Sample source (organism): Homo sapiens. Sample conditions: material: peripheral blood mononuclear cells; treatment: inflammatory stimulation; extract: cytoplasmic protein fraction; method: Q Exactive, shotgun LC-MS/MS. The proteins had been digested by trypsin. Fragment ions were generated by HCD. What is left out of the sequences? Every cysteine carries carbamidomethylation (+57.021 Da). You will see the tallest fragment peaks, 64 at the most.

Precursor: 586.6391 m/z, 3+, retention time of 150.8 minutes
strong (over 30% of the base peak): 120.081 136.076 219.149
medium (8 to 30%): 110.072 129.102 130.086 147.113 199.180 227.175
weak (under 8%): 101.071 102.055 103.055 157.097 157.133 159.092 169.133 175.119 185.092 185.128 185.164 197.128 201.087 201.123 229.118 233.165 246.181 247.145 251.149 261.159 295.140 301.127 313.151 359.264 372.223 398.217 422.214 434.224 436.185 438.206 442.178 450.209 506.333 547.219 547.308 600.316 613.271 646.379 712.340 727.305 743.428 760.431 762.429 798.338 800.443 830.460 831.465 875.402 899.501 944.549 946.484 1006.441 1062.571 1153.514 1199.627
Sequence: FVPSQHYVYMFLVK (confidence 0.99)
Modified residues: none | Share of listed intensity explained: 68% | Protein match: Neutrophil cytosol factor 1 (NCF1, P14598) | Taxon: Homo sapiens
Annotated peaks:
ion	m/z
y1 +K	147.113
y2 +V	246.181
y3 +L	359.264
y4 +F	506.333
y6 +YM	800.443
y7 +V	899.501
y8 +Y	1062.571
y9 +H	1199.627
y9^2+	600.316
b2 +FV	247.145
y1-H2O	129.102
y1-NH3	130.086
a2	219.149
internal-PS-CO	157.097
internal-VP-CO	169.133
internal-PS	185.092
internal-VP	197.128
internal-FL-CO	233.165
internal-FL	261.159
internal-PSQ-H2O	295.140
internal-HY	301.127
internal-PSQ	313.151
internal-YMF	442.178
internal-PSQH	450.209
internal-PSQHY	613.271
internal-PSQHYV	712.340
imm Q	101.071
imm H	110.072
imm F	120.081
imm Y	136.076